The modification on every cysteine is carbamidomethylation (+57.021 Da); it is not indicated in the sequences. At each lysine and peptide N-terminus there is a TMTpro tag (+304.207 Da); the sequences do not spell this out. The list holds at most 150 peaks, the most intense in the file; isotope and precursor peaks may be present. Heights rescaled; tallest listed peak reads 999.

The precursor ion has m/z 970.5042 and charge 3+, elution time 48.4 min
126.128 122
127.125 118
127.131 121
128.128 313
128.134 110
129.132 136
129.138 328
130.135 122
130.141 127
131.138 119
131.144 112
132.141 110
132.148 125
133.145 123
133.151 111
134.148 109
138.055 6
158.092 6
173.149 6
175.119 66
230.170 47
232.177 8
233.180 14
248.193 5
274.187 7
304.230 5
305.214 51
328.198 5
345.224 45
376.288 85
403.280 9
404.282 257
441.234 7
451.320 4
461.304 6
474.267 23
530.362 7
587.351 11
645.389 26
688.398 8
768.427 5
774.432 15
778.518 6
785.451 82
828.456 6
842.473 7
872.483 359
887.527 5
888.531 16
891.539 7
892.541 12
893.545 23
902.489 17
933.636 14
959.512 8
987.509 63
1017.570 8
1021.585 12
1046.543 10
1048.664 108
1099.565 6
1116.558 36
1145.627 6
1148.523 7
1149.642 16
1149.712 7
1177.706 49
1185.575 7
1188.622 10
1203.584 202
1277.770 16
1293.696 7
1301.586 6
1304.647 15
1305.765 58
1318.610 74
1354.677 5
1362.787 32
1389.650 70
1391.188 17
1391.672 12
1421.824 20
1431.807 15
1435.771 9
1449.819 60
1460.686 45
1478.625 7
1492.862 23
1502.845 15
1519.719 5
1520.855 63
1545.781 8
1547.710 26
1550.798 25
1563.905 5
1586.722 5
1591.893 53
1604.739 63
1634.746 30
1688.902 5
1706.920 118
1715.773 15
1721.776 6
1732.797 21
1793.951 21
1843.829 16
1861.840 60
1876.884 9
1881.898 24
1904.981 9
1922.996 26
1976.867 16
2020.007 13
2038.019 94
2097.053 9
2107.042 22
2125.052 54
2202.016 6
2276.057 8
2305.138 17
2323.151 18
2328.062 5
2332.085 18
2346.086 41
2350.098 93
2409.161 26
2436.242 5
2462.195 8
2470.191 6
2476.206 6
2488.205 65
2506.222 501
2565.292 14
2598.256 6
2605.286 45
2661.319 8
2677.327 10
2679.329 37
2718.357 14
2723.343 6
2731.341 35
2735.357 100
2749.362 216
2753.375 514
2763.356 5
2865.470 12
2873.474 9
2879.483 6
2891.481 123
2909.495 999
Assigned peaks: 175.119 y1 +R | 274.187 y2 +V | 345.224 y3 +A | 474.267 y4 +E | 587.351 y5 +I | 688.398 y6 +T | 785.451 y7 +P | 872.483 y8 +S | 987.509 y9 +D | 1116.558 y10 +E | 1203.584 y11 +S | 1318.610 y12 +D | 1389.650 y13 +A | 1460.686 y14 +A | 1547.710 y15 +S | 1604.739 y16 +G | 1732.797 y17 +Q | 1861.840 y18 +E | 1976.867 y19 +D | 2409.161 y20 +K | 2506.222 y21 +P | 404.282 b1 +V | 933.636 b3 +PK | 1048.664 b4 +D | 1177.706 b5 +E | 1305.765 b6 +Q | 1362.787 b7 +G | 1449.819 b8 +S | 1520.855 b9 +A | 1591.893 b10 +A | 1706.920 b11 +D | 1793.951 b12 +S | 1922.996 b13 +E | 2038.019 b14 +D | 2125.052 b15 +S | 2323.151 b17 +PT | 2436.242 b18 +I | 2565.292 b19 +E | 158.092 y1-NH3 | 328.198 y3-NH3 | 768.427 y7-NH3 | 1185.575 y11-H2O | 1301.586 y12-NH3 | 1586.722 y16-H2O | 1715.773 y17-NH3 | 1843.829 y18-H2O | 2488.205 y21-H2O | 1431.807 b8-H2O | 1502.845 b9-H2O | 1688.902 b11-H2O | 1904.981 b13-H2O | 2020.007 b14-H2O | 2107.042 b15-H2O | 2305.138 b17-H2O | 2718.357 b21-NH3 | 376.288 a1 | 1149.712 a5 | 1277.770 a6 | 1421.824 a8 | 1492.862 a9 | 1563.905 a10 | 2097.053 a15 | 2909.495 prec | 441.234 internal PTIE | 530.362 internal PK | 645.389 internal PKD | 774.432 internal PKDE | 902.489 internal PKDEQ | 959.512 internal PKDEQG | 305.214 whole tag | 126.128 tag reporter | 127.125 tag reporter | 127.131 tag reporter | 128.128 tag reporter | 128.134 tag reporter | 129.132 tag reporter | 129.138 tag reporter | 130.135 tag reporter | 130.141 tag reporter | 131.138 tag reporter | 131.144 tag reporter | 132.141 tag reporter | 132.148 tag reporter | 133.145 tag reporter | 133.151 tag reporter | 134.148 tag reporter
Suggested sequence: VPKDEQGSAADSEDSPTIEAVR, 0.99
Monoisotopic mass: 2908.4911 Da | Precursor mass error: -0.1 ppm | Cleavages seen: 21 of 21 | Protein's organism: Rattus norvegicus | Observed mass: 2908.491 Da

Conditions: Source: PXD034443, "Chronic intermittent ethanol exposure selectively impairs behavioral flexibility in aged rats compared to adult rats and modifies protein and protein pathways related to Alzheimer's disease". Species of origin: Rattus norvegicus. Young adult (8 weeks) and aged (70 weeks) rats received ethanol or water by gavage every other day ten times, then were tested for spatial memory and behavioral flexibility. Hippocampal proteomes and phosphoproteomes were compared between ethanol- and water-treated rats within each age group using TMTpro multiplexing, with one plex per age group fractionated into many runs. The sample: material: hippocampus; time: young adult (8 weeks old at start); tmt mix: ethanol gavage and water gavage rats; fraction: 17. For digestion, trypsin was used. MS/MS acquired on Q Exactive HF.